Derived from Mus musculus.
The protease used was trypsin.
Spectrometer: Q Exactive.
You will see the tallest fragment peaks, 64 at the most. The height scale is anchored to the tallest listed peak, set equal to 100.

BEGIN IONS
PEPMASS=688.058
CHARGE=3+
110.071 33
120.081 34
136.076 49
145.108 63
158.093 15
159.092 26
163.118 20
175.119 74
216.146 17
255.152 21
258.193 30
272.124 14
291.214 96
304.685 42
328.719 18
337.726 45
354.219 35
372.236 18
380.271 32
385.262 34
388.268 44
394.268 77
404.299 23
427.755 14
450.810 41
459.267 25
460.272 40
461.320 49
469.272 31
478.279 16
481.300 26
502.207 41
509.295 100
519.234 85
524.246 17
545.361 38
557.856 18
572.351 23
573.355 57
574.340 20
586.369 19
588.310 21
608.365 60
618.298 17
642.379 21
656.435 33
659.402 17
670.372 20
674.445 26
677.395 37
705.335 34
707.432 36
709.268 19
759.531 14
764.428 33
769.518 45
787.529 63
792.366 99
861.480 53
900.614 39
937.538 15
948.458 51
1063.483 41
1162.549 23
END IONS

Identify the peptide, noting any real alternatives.
  (+144.10)-K(+144.10)VASLIVDGVSSVPSC(+57.02)R (0.99)

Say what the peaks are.
| m/z | ion |
|---|---|
| 175.119 | y1 |
| 519.234 | y4 |
| 618.298 | y5 |
| 705.335 | y6 |
| 792.366 | y7 |
| 948.458 | y9 |
| 1063.483 | y10 |
| 1162.549 | y11 |
| 674.445 | b4 |
| 337.726 | b4^2 |
| 787.529 | b5 |
| 394.268 | b5^2 |
| 900.614 | b6 |
| 450.810 | b6^2 |
| 557.856 | b8^2 |
| 586.369 | b9^2 |
| 158.093 | y1-NH3 |
| 502.207 | y4-NH3 |
| 656.435 | b4-H2O |
| 328.719 | b4-H2O^2 |
| 769.518 | b5-H2O |
| 385.262 | b5-H2O^2 |
| 759.531 | a5 |
| 272.124 | VDG internal |
| 145.108 | cleaved tag |

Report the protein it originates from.
Fibrous sheath-interacting protein 2 (Fsip2, A2ARZ3), residues 6546 to 6562.

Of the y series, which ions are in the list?
y1, y4, y5, y6, y7, y9, y10 and y11.